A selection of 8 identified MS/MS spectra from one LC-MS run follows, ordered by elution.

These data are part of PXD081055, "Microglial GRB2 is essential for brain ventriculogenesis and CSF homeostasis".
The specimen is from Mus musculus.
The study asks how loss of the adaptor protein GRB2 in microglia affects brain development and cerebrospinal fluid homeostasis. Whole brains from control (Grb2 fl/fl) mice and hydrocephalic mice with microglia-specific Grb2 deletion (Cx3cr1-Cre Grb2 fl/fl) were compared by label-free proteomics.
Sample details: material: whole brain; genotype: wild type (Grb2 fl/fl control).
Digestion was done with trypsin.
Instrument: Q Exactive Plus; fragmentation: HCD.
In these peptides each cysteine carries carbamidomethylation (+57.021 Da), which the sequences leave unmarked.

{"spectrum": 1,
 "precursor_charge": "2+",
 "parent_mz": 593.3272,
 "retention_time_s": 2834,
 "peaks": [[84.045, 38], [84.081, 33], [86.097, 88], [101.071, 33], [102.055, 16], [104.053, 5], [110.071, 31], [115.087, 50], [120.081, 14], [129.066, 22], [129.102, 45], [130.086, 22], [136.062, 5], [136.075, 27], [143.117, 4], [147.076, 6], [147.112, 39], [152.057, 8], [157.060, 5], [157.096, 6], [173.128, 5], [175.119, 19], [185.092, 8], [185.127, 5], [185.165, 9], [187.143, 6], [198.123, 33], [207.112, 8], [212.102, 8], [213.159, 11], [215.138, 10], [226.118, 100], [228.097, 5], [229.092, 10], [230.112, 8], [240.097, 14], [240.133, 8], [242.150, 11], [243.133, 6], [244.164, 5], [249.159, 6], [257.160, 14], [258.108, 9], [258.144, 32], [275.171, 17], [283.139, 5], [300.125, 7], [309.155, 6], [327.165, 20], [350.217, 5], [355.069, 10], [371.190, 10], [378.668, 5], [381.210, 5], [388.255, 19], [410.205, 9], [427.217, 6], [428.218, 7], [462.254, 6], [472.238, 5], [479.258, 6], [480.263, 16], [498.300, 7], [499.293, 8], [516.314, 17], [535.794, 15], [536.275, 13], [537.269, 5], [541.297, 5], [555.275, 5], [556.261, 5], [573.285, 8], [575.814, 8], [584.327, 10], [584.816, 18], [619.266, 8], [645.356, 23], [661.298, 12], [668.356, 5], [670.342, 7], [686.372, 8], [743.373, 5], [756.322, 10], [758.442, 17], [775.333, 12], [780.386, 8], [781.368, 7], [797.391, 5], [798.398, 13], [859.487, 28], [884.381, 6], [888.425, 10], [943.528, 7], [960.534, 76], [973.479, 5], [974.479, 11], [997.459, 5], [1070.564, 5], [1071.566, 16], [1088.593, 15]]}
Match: PQTTLEQLQK 90%
Modifications: none
Order taken from the database: none
Fragment ions:
147.112 → y1
275.171 → y2
388.255 → y3
516.314 → y4
645.356 → y5
758.442 → y6
859.487 → y7
960.534 → y8
1088.593 → y9
226.118 → b2
327.165 → b3
428.218 → b4
541.297 → b5
670.342 → b6
798.398 → b7
129.102 → y1-H2O
130.086 → y1-NH3
257.160 → y2-H2O
258.144 → y2-NH3
498.300 → y4-H2O
1071.566 → y9-NH3
535.794 → y9-H2O^2+
309.155 → b3-H2O
410.205 → b4-H2O
780.386 → b7-H2O
781.368 → b7-NH3
198.123 → a2
584.327 → parent-H2O^2+
584.816 → parent-NH3^2+
187.143 → int. TL-CO
212.102 → int. QT-H2O
215.138 → int. TL
230.112 → int. QT
240.097 → int. EQ-H2O
242.150 → int. QL
243.133 → int. LE
258.108 → int. EQ
371.190 → int. LEQ
472.238 → int. TLEQ
84.045 → E-H2O immonium
84.081 → K-NH3 immonium
86.097 → L/I immonium
101.071 → Q immonium
102.055 → E immonium

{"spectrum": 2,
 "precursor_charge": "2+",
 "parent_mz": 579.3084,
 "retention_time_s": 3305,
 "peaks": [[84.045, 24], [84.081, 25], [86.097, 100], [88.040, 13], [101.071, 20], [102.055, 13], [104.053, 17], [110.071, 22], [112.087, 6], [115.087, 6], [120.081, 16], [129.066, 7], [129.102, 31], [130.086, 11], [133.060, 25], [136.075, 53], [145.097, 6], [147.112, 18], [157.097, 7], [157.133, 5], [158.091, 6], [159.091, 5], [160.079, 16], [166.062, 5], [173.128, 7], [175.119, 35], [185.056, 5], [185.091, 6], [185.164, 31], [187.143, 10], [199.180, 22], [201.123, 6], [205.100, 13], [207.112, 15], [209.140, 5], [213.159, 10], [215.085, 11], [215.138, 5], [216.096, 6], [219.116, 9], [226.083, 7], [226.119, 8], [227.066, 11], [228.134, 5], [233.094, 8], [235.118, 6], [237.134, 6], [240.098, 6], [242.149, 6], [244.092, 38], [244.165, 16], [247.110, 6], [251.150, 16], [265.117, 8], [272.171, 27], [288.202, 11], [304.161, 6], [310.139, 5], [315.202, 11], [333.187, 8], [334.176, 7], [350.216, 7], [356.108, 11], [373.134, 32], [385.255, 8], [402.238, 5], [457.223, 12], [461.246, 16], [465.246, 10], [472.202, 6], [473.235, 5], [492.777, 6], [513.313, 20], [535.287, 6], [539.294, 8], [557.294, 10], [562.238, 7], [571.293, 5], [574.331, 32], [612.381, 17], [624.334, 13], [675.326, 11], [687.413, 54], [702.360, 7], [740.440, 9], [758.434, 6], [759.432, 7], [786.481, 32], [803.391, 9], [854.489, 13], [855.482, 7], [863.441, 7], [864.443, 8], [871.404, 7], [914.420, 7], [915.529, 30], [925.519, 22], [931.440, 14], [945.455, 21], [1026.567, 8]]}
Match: MTANQVQIPR 99%
Modifications: none
From protein: Lysosome-associated membrane glycoprotein 5 (Lamp5, Q9D387)
Organism: Mus musculus
Order taken from the database: none
Fragment ions:
175.119 → y1
272.171 → y2
385.255 → y3
513.313 → y4
612.381 → y5
740.440 → y6
854.489 → y7
925.519 → y8
1026.567 → y9
233.094 → b2
158.091 → y1-NH3
215.085 → b2-H2O
205.100 → a2
84.045 → Q-NH3 immonium
86.097 → L/I immonium
101.071 → Q immonium
104.053 → M immonium
112.087 → R-NH3 immonium

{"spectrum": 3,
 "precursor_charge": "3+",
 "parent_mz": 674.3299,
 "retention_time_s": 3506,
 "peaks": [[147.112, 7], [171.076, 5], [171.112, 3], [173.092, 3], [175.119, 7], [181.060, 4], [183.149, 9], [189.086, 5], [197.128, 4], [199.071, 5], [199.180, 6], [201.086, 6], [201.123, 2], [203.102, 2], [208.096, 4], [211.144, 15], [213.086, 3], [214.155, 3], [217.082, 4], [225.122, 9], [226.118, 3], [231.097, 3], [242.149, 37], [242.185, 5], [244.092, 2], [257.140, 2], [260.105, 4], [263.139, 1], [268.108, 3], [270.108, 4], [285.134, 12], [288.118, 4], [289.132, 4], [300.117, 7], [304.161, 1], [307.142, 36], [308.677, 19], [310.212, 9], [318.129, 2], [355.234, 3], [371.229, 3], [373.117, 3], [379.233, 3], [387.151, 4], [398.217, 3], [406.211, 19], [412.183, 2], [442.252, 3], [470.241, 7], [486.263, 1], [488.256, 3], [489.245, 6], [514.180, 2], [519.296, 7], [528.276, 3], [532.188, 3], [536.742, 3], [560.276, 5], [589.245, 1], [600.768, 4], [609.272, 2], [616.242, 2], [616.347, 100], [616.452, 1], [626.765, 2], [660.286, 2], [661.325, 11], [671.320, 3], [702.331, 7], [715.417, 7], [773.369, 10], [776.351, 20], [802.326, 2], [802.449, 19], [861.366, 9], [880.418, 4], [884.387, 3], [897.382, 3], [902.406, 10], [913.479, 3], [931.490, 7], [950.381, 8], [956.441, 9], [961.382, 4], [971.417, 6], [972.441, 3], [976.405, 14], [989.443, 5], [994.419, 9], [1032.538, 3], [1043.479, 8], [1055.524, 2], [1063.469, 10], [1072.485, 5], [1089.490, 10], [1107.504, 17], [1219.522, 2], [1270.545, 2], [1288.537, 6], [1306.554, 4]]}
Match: LKEDSEAESTESVPLVCK 99%
Modifications: only the fixed ones
From protein: Metabotropic glycine receptor (Gpr158, Q8C419)
Organism: Mus musculus
Order taken from the database: L1-K2, D4-E6
Fragment ions:
147.112 → y1
307.142 → y2
406.211 → y3
519.296 → y4
616.347 → y5
308.677 → y5^2+
715.417 → y6
802.449 → y7
931.490 → y8
1032.538 → y9
242.185 → b2
371.229 → b3
702.331 → b6
773.369 → b7
902.406 → b8
989.443 → b9
1219.522 → b11
1306.554 → b12
289.132 → y2-H2O
913.479 → y8-H2O
884.387 → b8-H2O
971.417 → b9-H2O
1072.485 → b10-H2O
536.742 → b10-H2O^2+
1288.537 → b12-H2O
171.076 → int. ST-H2O
173.092 → int. EA-CO
183.149 → int. PL-CO
189.086 → int. ST
197.128 → int. VP
199.071 → int. SE-H2O
201.086 → int. EA
203.102 → int. TE-CO
211.144 → int. PL
213.086 → int. TE-H2O
217.082 → int. SE
231.097 → int. TE
260.105 → int. VC
270.108 → int. SEA-H2O
288.118 → int. SEA
300.117 → int. EST-H2O
310.212 → int. VPL
318.129 → int. EST
470.241 → int. PLVC

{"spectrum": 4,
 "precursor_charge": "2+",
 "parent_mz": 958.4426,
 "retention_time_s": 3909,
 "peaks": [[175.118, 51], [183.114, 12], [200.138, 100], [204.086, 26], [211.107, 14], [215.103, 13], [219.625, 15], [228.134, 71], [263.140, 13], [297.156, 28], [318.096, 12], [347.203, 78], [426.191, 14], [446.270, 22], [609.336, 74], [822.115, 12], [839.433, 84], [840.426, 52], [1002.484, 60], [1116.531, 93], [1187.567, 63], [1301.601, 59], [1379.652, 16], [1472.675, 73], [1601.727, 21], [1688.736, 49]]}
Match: NLSEGNNANYTEYVATR 99%
Modifications: none
From protein: Cyclin-dependent kinase-like 5 (Cdkl5, Q3UTQ8)
Organism: Mus musculus
Order taken from the database: N1-L2, G5-N6, T11-E12, A15-T16
Fragment ions:
175.118 → y1
347.203 → y3
446.270 → y4
609.336 → y5
839.433 → y7
1002.484 → y8
1116.531 → y9
1187.567 → y10
1301.601 → y11
1472.675 → y13
1601.727 → y14
1688.736 → y15
228.134 → b2
211.107 → b2-NH3
297.156 → b3-H2O
426.191 → b4-H2O
200.138 → a2
263.140 → int. YV

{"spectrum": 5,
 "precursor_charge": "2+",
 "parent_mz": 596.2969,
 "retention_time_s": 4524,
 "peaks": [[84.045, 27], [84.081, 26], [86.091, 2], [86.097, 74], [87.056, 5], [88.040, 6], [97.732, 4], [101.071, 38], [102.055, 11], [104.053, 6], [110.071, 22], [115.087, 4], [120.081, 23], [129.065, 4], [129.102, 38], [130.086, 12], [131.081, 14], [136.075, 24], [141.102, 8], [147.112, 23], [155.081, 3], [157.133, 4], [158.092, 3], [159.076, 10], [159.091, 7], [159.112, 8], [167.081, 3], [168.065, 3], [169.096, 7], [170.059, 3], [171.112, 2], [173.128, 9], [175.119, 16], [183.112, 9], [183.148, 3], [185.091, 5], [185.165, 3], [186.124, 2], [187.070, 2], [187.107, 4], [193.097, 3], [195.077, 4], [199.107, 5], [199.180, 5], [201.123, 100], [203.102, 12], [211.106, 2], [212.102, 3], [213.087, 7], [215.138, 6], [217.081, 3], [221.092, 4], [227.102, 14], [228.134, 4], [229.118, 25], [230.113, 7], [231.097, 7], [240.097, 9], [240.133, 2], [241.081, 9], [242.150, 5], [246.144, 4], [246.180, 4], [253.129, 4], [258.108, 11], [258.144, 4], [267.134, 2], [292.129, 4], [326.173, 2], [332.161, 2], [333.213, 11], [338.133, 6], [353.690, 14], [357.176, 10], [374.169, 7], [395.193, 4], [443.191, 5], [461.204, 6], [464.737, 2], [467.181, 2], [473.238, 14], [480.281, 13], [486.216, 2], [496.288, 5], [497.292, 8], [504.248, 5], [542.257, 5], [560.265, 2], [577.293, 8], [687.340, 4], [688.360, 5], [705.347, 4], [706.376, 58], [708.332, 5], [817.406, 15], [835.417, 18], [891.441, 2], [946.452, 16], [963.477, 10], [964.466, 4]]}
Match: DLQEPEFSVK 99%
Modifications: none
From protein: Histamine N-methyltransferase (Hnmt, Q91VF2)
Organism: Mus musculus
Order taken from the database: D1-L2, P5-E6
Fragment ions:
147.112 → y1
246.180 → y2
333.213 → y3
480.281 → y4
706.376 → y6
353.690 → y6^2+
835.417 → y7
963.477 → y8
229.118 → b2
357.176 → b3
486.216 → b4
129.102 → y1-H2O
130.086 → y1-NH3
688.360 → y6-H2O
817.406 → y7-H2O
946.452 → y8-NH3
473.238 → y8-H2O^2+
211.106 → b2-H2O
88.040 → a1
201.123 → a2
159.112 → int. SV-CO
169.096 → int. SV-H2O
187.107 → int. SV
199.107 → int. EP-CO
227.102 → int. EP
230.113 → int. QE-CO
240.097 → int. QE-H2O
242.150 → int. LQ
258.108 → int. QE
374.169 → int. PEF
461.204 → int. PEFS
84.045 → E-H2O immonium
84.081 → K-NH3 immonium
86.097 → L/I immonium
101.071 → Q immonium
102.055 → E immonium
120.081 → F immonium

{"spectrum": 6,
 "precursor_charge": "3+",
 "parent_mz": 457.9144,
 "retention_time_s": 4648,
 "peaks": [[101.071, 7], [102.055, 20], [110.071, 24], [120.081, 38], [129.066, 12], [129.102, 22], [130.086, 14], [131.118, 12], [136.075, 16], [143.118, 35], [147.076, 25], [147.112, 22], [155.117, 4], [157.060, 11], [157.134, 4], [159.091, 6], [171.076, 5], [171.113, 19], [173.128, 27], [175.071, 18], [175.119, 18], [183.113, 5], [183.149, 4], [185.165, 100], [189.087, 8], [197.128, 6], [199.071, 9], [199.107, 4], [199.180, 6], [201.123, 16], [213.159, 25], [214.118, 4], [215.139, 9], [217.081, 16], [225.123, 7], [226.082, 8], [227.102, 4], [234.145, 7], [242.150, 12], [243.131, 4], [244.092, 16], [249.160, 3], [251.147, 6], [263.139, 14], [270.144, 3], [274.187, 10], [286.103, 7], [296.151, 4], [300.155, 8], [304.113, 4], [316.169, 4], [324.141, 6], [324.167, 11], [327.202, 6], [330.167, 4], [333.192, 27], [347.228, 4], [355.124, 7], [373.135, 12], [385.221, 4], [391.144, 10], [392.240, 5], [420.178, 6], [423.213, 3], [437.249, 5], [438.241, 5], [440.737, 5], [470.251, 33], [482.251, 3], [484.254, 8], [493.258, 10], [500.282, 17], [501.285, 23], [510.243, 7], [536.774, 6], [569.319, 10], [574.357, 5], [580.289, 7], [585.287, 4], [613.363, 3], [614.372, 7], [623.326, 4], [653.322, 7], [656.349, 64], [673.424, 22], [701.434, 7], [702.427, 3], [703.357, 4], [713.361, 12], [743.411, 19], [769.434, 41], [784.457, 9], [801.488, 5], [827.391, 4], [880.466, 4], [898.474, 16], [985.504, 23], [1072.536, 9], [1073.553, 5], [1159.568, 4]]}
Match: VLSSSEISVHWK 99%
Modifications: none
From protein: Contactin-1 (Cntn1, P12960)
Organism: Mus musculus
Order taken from the database: V1-L2
Fragment ions:
147.112 → y1
333.192 → y2
470.251 → y3
569.319 → y4
656.349 → y5
769.434 → y6
385.221 → y6^2+
898.474 → y7
985.504 → y8
493.258 → y8^2+
1072.536 → y9
536.774 → y9^2+
1159.568 → y10
580.289 → y10^2+
213.159 → b2
129.102 → y1-H2O
130.086 → y1-NH3
316.169 → y2-NH3
880.466 → y7-H2O
440.737 → y7-H2O^2+
484.254 → y8-H2O^2+
585.287 → b6-H2O
185.165 → a2
286.103 → int. SSE-H2O
304.113 → int. SSE
324.167 → int. SVH
330.167 → int. SEI
391.144 → int. SSSE
423.213 → int. VHW
437.249 → int. ISVH
510.243 → int. SVHW
102.055 → E immonium
110.071 → H immonium
159.091 → W immonium

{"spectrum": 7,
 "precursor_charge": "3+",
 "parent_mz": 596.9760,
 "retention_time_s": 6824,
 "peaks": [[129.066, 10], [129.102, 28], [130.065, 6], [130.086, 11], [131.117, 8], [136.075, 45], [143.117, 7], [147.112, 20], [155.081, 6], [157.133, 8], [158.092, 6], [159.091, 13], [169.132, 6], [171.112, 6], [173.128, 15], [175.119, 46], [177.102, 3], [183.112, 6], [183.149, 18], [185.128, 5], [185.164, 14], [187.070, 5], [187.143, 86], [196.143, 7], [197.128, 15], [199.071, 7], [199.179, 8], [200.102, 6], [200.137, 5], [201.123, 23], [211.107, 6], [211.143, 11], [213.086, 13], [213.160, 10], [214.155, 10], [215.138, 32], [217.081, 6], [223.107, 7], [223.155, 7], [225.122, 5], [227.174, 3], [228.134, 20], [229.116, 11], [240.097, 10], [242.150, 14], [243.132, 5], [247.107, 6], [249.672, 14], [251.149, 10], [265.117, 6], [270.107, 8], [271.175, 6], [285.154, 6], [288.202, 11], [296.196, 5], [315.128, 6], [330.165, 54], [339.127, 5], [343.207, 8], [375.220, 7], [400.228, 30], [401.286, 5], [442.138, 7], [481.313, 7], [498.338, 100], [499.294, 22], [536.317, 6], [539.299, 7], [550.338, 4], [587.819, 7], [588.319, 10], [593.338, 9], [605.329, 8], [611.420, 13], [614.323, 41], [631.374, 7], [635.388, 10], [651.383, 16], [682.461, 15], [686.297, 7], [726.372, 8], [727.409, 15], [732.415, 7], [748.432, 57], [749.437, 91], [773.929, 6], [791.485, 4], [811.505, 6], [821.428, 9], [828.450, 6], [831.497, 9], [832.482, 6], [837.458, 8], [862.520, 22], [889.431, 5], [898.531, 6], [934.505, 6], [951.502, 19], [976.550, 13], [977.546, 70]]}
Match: VQYTLPDGSTLDVGPAR 99%
Modifications: none
From protein: Beta-centractin (Actr1b, Q8R5C5)
Organism: Mus musculus
Order taken from the database: V1-Q2, Y3-L5, P6-S9, P15-A16
Fragment ions:
175.119 → y1
343.207 → y3
400.228 → y4
499.294 → y5
614.323 → y6
727.409 → y7
828.450 → y8
228.134 → b2
605.329 → b5
158.092 → y1-NH3
211.107 → b2-NH3
200.137 → a2
136.075 → Y immonium

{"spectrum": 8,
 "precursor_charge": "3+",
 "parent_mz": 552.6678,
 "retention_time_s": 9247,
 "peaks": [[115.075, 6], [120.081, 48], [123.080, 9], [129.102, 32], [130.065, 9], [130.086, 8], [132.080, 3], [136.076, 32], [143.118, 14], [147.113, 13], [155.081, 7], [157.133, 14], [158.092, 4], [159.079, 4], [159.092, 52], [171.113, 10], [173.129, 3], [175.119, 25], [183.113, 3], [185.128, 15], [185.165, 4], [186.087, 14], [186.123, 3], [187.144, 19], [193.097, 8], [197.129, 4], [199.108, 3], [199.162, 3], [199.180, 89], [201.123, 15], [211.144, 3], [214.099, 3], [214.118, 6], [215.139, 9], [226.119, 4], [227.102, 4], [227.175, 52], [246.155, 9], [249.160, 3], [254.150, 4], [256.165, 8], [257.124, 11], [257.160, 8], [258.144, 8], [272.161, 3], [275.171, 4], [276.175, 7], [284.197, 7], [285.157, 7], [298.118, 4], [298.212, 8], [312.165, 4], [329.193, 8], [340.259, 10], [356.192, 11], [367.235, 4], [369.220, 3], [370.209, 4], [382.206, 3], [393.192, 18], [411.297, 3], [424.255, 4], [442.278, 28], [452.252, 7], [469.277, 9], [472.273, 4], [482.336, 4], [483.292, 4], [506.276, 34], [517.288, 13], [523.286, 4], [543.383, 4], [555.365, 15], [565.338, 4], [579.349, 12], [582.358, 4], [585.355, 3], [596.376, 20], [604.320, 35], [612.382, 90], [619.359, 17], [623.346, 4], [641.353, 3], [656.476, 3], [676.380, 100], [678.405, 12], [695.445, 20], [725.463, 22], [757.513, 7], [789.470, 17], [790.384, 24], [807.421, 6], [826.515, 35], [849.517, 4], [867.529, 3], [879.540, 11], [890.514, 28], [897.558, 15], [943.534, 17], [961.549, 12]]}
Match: LLLAANVATLGLLM(+15.99)AR 99%
Modifications: oxidation on M14
From protein: Neurochondrin (Ncdn, Q9Z0E0)
Organism: Mus musculus
Order taken from the database: none
Fragment ions:
175.119 → y1
246.155 → y2
393.192 → y3
506.276 → y4
619.359 → y5
676.380 → y6
789.470 → y7
890.514 → y8
961.549 → y9
623.346 → y12^2+
227.175 → b2
340.259 → b3
411.297 → b4
482.336 → b5
596.376 → b6
695.445 → b7
867.529 → b9
158.092 → y1-NH3
329.193 → y3-CH4SO
442.278 → y4-CH4SO
555.365 → y5-CH4SO
612.382 → y6-CH4SO
725.463 → y7-CH4SO
826.515 → y8-CH4SO
943.534 → y9-H2O
472.273 → y9-H2O^2+
579.349 → b6-NH3
849.517 → b9-H2O
199.180 → a2
254.150 → int. VAT-H2O
256.165 → int. LAA
257.124 → int. AAN
272.161 → int. VAT
284.197 → int. LGL
285.157 → int. ANV
298.212 → int. LLA
356.192 → int. AANV
370.209 → int. LAAN